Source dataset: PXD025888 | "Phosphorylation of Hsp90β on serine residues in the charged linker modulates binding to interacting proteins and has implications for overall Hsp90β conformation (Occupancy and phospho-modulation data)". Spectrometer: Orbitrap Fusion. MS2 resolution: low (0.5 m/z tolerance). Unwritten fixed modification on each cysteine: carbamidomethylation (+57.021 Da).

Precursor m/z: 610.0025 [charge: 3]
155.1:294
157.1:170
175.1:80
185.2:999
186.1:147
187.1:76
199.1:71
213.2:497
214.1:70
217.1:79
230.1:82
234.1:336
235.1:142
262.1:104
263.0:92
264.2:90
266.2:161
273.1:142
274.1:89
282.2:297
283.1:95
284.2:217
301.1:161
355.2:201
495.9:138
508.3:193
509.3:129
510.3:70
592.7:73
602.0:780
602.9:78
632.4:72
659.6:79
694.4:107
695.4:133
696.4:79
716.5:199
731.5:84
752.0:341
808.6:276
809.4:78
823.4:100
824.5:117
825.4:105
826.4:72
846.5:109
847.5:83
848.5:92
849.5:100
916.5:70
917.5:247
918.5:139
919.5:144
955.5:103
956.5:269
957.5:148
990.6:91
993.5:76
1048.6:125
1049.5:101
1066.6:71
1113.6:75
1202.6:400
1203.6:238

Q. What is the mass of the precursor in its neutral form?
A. Neutral mass: 1826.986 Da; formula: (m/z − 1.00728) × 3.

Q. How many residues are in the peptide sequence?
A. 17 residues in total.

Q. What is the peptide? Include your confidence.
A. IVLANDPDADR[Label:13C(6)15N(4)]LAVAEK[Label:13C(6)15N(2)] (firm, 99%)

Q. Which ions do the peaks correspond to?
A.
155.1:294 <y1>
157.1:170 <none>
175.1:80 <none>
185.2:999 <a2>
186.1:147 <none>
187.1:76 <none>
199.1:71 <b4++>
213.2:497 <b2>
214.1:70 <none>
217.1:79 <none>
230.1:82 <none>
234.1:336 <none>
235.1:142 <none>
262.1:104 <none>
263.0:92 <none>
264.2:90 <none>
266.2:161 <y2-H2O>
273.1:142 <none>
274.1:89 <none>
282.2:297 <none>
283.1:95 <none>
284.2:217 <y2>
301.1:161 <none>
355.2:201 <y3>
495.9:138 <y9++>
508.3:193 <y5-NH3>
509.3:129 <none>
510.3:70 <none>
592.7:73 <y11-H2O++>
602.0:780 <y11++>
602.9:78 <none>
632.4:72 <none>
659.6:79 <y12++>
694.4:107 <none>
695.4:133 <a7>
696.4:79 <none>
716.5:199 <y13++>
731.5:84 <none>
752.0:341 <y14++>
808.6:276 <y15++>
809.4:78 <none>
823.4:100 <none>
824.5:117 <none>
825.4:105 <none>
826.4:72 <none>
846.5:109 <none>
847.5:83 <none>
848.5:92 <none>
849.5:100 <none>
916.5:70 <none>
917.5:247 <none>
918.5:139 <none>
919.5:144 <y8>
955.5:103 <none>
956.5:269 <none>
957.5:148 <none>
990.6:91 <y9>
993.5:76 <none>
1048.6:125 <none>
1049.5:101 <none>
1066.6:71 <none>
1113.6:75 <none>
1202.6:400 <y11>
1203.6:238 <y11 13C>

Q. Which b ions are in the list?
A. b2 and b4.

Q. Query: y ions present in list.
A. y1, y2, y3, y8, y9, y11, y12, y13, y14 and y15.

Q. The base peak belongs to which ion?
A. m/z: 185.2 | Ion: a2 | Description: the first 2 residues (IV), charge 1+, minus CO